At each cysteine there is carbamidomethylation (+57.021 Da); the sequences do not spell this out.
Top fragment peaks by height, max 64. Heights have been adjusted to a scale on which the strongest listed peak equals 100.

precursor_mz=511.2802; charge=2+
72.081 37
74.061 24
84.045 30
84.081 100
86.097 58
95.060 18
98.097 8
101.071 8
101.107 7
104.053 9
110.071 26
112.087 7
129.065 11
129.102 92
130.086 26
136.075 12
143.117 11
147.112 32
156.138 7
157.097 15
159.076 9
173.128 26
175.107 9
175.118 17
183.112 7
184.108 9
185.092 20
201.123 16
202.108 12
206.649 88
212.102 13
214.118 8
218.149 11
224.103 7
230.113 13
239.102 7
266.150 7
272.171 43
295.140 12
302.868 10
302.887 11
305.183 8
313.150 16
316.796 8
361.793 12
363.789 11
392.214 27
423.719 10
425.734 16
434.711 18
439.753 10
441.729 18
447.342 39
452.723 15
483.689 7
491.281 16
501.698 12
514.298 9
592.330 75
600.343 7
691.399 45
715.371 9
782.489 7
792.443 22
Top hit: AGTTVTVSSAK
Probability: 0.99
Alternatives: none found
Modified residues: none
Elemental formula: C42H76N12O17
Calculated monoisotopic mass: 1020.5451 Da
Precursor mass error: +0.7 ppm
Matched intensity: 46%
Protein's organism: Mus musculus
Measured neutral mass: 1020.546 Da
Residues whose order the peaks leave open: A1-G2
Annotated peaks: {"147.112": "y1", "218.149": "y2", "305.183": "y3", "392.214": "y4", "491.281": "y5", "592.330": "y6", "691.399": "y7", "792.443": "y8", "129.065": "b2", "230.113": "b3", "129.102": "y1-H2O", "130.086": "y1-NH3", "201.123": "y2-NH3", "212.102": "b3-H2O", "313.150": "b4-H2O", "101.071": "a2", "72.081": "Imm-V", "74.061": "Imm-T", "84.081": "Imm-K-NH3", "101.107": "Imm-K"}

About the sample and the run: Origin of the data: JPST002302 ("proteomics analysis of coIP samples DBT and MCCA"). The sample was sourced from Mus musculus. The sample: genotype: wild type; treatment: IgG control pull-down. Peptides were generated by digestion with trypsin. Fragmentation: HCD; instrument: Q Exactive.